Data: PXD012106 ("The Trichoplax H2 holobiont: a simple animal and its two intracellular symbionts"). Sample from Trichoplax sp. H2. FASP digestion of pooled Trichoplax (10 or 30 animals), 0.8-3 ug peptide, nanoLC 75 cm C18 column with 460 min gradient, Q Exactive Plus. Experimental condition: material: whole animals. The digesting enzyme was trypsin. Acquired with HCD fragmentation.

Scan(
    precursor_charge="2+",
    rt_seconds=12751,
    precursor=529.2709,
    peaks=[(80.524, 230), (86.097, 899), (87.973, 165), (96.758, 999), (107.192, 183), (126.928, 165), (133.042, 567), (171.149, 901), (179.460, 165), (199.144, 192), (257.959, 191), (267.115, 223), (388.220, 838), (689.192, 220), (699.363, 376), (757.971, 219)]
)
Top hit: VVC[Carbamidomethyl]PVDPSGK [90%]
Chemical formula: C45H76N12O15S; Calculated monoisotopic mass: 1056.5274 Da; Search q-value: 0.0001; Order not shown by the fragments: P4-D6, P7-K10
Peak identities: 388.220 -> y(4); 699.363 -> y(7); 199.144 -> b(2); 171.149 -> a(2); 133.042 -> Imm-C(cam)